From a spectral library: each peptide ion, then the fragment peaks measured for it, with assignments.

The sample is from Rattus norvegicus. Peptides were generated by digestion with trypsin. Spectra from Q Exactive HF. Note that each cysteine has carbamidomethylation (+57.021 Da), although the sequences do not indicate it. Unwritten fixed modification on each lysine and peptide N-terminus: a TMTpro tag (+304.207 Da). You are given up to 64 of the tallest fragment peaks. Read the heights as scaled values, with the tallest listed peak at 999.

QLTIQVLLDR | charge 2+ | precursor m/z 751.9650
110.07 61,
120.08 70,
136.08 50,
158.09 16 = y1-NH3,
175.12 194 = y1,
228.13 14,
230.17 50,
233.18 20,
242.15 14,
273.12 18 = y2-NH3,
305.21 43 = whole tag,
323.23 35,
388.29 15,
405.28 18 = a1,
433.27 70 = b1,
444.78 13,
451.32 74,
516.31 15 = y4,
546.36 35 = b2,
564.41 14,
565.37 17,
615.39 15 = y5,
629.39 15 = b3-H2O,
647.41 63 = b3,
664.44 33,
683.42 17,
742.48 34 = b4-H2O,
742.96 15 = parent-H2O 2+,
743.45 36 = y6,
760.45 14,
760.50 36,
782.49 13,
783.38 14,
856.53 28 = y7,
877.52 20,
888.55 84 = b5,
945.55 31,
957.57 56 = y8,
987.62 64 = b6,
1010.58 18,
1013.58 15,
1032.56 18,
1070.66 85 = y9,
1100.63 12,
1100.70 22 = b7,
1168.68 26,
1172.69 25,
1198.72 26,
1270.75 33,
1273.76 41,
1300.78 15,
1303.78 14,
1305.76 18,
1324.77 53,
1327.78 12,
1328.80 33 = b9,
1329.78 59,
1341.79 631,
1346.80 763,
1370.79 67,
1375.80 31,
1418.86 14,
1458.90 14,
1502.92 999 = parent
Estimated confidence: 99%

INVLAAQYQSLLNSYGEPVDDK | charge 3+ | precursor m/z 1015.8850
136.08 155 = Y immonium,
143.08 22 = AA internal,
169.13 58 = PV-CO internal,
173.13 19 = SL-CO internal,
197.13 24 = PV internal,
198.09 37 = QS-H2O internal,
200.10 57 = AQ internal,
201.12 17 = SL internal,
202.08 37 = NS internal,
216.10 27 = QS internal,
228.13 18 = LN internal,
230.17 25,
271.14 45 = AAQ internal,
275.10 21,
292.13 91 = QY internal,
297.16 17 = LNS-H2O internal,
305.21 44 = whole tag,
311.17 25,
312.16 22 = PVD internal,
315.17 23 = LNS internal,
361.15 130 = YQS-H2O internal,
379.16 43 = YQS internal,
388.29 35,
390.30 20 = a1,
418.30 95 = b1,
420.19 25 = QYQ internal,
427.18 19 = PVDD internal,
451.32 232 = y1,
472.18 18,
474.24 19,
489.21 25,
532.34 113 = b2,
566.35 202 = y2,
603.42 49 = a3,
631.41 415 = b3,
681.37 295 = y3,
716.50 24 = a4,
744.49 679 = b4,
780.44 58 = y4,
815.53 945 = b5,
859.48 35 = y5-H2O,
877.49 999 = y5,
886.57 696 = b6,
903.59 60,
986.63 34,
988.53 31 = y6-H2O,
1006.54 57 = y6,
1045.55 22 = y7-H2O,
1063.56 256 = y7,
1149.70 27 = a8,
1177.69 361 = b8,
1226.62 83 = y8,
1305.75 77 = b9,
1313.65 63 = y9,
1357.75 29,
1374.77 199 = b10-H2O,
1392.78 241 = b10,
1410.68 29 = y10-NH3,
1427.70 64 = y10,
1487.86 58 = b11-H2O,
1505.87 18 = b11,
1540.78 23 = y11,
1618.95 22 = b12,
1820.02 22 = b14
Estimated confidence: 99%